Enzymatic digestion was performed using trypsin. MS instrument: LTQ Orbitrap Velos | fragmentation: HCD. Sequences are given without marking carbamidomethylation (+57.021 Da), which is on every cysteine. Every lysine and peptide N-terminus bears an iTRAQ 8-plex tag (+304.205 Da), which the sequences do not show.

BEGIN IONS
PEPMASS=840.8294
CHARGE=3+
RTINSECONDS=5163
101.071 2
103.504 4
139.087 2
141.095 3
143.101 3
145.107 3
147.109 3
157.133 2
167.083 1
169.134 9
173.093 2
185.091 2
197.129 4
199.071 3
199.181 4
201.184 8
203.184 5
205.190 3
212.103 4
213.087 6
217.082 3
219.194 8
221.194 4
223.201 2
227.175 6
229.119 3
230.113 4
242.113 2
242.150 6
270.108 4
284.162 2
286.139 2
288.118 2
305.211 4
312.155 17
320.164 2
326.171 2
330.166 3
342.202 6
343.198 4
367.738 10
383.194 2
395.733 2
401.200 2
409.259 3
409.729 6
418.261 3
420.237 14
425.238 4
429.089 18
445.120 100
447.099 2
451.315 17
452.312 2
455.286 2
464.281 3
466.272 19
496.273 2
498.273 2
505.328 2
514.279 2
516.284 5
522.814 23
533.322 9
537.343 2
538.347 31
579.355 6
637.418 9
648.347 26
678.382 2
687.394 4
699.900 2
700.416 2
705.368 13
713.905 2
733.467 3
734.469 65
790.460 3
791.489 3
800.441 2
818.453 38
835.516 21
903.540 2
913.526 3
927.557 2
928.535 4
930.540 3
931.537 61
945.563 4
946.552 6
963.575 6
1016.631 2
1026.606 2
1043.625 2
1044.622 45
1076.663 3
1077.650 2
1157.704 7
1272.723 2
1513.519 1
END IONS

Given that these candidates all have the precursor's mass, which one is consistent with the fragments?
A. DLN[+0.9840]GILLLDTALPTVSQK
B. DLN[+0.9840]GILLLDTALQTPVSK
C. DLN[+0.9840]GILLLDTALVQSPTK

B
Matching b and y ions: 13 for A, 18 for B and 12 for C.

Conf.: almost certain, 99%
Peaks accounted for: 101.071 = imm(Q), 169.134 = int(PV-CO), 173.093 = int(TA), 197.129 = int(PV), 199.071 = int(DT-H2O), 199.181 = int(IL-CO), 212.103 = int(QT-H2O), 217.082 = int(DT), 227.175 = int(IL), 229.119 = int(LN[+0.9840]), 230.113 = int(QT), 242.150 = int(LQ), 270.108 = int(DTA-H2O), 284.162 = int(PVS), 286.139 = int(LN[+0.9840]G), 288.118 = int(DTA), 305.211 = whole tag, 312.155 = int(LDT-H2O), 330.166 = int(LDT), 342.202 = int(LLD), 343.198 = int(LQT), 367.738 = y4++, 401.200 = int(LDTA), 409.259 = y5-H2O++, 418.261 = y5++, 420.237 = b1+, 451.315 = y1+, 452.312 = y1+ iso1, 455.286 = int(LLLD), 505.328 = a2+, 533.322 = b2+, 538.347 = y2+, 637.418 = y3+, 648.347 = b3+, 705.368 = b4+, 734.469 = y4+, 790.460 = a5+, 800.441 = b5-H2O+, 818.453 = b5+, 835.516 = y5+, 903.540 = a6+, 913.526 = b6-H2O+, 931.537 = b6+, 945.563 = y6-H2O+, 946.552 = y6-NH3+, 963.575 = y6+, 1016.631 = a7+, 1026.606 = b7-H2O+, 1044.622 = b7+, 1076.663 = y7+, 1077.650 = y7+ iso1, 1157.704 = b8+, 1272.723 = b9+